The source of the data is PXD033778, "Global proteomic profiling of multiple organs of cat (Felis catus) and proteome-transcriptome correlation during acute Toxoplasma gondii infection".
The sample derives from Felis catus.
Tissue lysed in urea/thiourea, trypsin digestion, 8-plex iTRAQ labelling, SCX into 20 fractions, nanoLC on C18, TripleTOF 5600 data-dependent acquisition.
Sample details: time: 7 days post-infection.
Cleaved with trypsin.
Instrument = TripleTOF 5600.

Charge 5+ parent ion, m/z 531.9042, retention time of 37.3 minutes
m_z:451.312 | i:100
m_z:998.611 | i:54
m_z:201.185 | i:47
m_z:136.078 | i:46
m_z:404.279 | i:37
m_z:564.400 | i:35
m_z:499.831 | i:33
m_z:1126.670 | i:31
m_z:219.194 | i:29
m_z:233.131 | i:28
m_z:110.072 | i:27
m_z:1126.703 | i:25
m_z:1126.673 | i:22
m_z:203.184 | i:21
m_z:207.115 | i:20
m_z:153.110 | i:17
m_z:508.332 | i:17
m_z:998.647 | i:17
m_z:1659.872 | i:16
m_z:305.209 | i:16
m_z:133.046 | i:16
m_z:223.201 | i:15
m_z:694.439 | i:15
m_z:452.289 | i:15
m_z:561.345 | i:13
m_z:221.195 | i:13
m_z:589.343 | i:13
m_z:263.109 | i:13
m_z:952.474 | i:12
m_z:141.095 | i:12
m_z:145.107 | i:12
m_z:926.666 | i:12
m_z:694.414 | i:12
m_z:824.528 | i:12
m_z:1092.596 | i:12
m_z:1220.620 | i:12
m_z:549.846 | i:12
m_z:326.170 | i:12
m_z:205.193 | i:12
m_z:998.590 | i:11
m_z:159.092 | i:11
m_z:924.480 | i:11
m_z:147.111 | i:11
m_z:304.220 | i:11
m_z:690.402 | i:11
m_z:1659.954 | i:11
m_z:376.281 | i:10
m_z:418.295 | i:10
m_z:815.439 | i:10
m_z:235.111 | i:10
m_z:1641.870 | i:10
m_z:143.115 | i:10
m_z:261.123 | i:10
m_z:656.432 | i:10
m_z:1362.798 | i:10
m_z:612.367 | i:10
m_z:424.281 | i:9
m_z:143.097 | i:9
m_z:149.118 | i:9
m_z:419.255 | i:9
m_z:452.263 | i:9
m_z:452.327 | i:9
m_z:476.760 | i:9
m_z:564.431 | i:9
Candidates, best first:
#1 (+304.21)-VIRPLDQPSSFDATPYIK(+304.21) (90%)
Molecular formula: C108[13C]14H195N29[15N]2O34; Calculated monoisotopic mass: 2654.4893 Da; Mass error: -1.8 ppm; Bonds covered: 8 of 17; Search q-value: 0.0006; Protein: TATA-binding protein interacting (TIP20) domain-containing protein (CAND1, A0ABI7XIP5); Protein positions: 549-566; Order taken from the database: I2-D6, S9-D12, A13-T14, P15-Y16
Peaks accounted for: y1 451.312 | imm. Y 136.078 | b1 404.279 | y2 564.400 | b7 1126.703 | b6 998.647 | b12 1659.872 | tag ion 305.209 | y4 824.528 | PLD internal 326.170 | b10-18(2+) 690.402 | a1 376.281 | b12-18 1641.870 | b3-17 656.432 | b8(2+) 612.367